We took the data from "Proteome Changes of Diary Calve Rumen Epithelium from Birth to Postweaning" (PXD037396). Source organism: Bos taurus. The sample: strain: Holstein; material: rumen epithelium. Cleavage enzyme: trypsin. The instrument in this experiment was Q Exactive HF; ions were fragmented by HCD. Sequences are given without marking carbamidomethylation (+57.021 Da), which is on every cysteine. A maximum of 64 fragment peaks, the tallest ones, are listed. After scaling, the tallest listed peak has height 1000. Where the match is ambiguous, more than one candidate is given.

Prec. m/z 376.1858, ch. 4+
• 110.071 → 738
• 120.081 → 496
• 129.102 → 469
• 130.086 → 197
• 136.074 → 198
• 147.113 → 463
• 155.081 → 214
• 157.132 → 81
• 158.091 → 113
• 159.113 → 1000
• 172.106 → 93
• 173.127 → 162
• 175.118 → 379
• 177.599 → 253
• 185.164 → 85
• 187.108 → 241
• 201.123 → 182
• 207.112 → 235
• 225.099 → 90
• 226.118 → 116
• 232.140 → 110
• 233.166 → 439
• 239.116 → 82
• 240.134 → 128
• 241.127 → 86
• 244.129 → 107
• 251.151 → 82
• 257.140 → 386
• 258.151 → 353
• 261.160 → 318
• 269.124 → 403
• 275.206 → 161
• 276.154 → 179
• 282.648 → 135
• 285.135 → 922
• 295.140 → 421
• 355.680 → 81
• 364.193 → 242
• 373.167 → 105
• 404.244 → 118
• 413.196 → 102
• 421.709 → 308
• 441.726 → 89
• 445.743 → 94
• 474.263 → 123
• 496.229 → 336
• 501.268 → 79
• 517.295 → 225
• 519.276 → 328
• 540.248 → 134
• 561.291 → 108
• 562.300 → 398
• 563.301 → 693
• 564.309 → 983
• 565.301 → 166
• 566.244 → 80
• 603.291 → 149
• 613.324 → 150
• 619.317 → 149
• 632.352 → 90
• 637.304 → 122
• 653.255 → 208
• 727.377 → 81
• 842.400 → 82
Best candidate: IFPGNMDNNSHKK - high
Formula: C64H100N20O20S | Monoisotopic mass: 1500.7143 Da | Matched intensity: 29% | Bond coverage: 5 of 12 | Protein match: Lactadherin (MFGE8, Q95114) | Protein's organism: Bos taurus | Neutral mass: 1500.714 Da | Stretches of unproven order: I1-F2, P3-M6, N8-H11
Assigned peaks:
147.113	y1
275.206	y2
727.377	y6
364.193	y6 2+
842.400	y7
421.709	y7 2+
261.160	b2
129.102	y1-H2O
130.086	y1-NH3
355.680	y6-NH3 2+
413.196	y7-NH3 2+
233.166	a2
269.124	int(PGN)
110.071	imm H
120.081	imm F